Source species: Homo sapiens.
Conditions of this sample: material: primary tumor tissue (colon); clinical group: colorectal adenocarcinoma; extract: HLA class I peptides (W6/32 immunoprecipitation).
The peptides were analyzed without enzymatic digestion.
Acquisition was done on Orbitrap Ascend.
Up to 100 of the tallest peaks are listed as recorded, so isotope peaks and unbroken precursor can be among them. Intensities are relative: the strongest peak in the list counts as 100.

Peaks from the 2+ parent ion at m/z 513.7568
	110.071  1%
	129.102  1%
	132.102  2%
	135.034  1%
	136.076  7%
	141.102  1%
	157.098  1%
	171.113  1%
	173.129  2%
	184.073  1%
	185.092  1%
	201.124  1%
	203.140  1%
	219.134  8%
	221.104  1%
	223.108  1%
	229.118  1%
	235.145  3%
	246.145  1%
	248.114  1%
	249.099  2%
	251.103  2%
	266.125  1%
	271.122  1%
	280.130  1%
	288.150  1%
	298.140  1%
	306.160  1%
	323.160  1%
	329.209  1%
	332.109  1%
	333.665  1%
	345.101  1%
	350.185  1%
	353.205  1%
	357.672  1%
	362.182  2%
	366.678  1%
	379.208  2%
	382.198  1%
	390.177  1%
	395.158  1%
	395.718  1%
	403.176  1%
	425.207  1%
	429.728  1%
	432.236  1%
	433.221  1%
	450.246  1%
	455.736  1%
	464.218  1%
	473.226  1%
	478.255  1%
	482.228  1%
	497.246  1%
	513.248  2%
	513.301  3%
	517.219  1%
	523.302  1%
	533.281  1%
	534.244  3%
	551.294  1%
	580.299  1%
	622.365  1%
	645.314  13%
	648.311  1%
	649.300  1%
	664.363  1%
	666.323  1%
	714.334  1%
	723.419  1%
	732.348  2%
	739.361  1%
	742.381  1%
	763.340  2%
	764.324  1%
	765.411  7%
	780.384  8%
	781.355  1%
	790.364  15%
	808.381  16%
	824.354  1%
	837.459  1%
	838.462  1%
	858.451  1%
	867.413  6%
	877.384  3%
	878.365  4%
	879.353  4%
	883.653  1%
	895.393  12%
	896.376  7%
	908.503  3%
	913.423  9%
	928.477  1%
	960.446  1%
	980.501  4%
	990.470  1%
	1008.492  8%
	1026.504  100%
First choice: MRDGGKYSL
Reliability: 99%
Chemical formula: C43H71N13O14S | Monoisotopic mass: 1025.4964 Da | Mass error: +2.6 ppm | Share of listed intensity explained: 57% | Neutral mass: 1025.499 Da
Fragment ions: 132.102: y1, 136.076: imm. Y, 201.124: y2-H2O, 219.134: y2, 271.122: b2-NH3, 288.150: b2, 323.160: b6(2+), 382.198: y3, 403.176: b3, 517.219: b5, 645.314: b6, 739.361: y7, 780.384: a7, 790.364: b7-H2O, 808.381: b7, 1026.504: precursor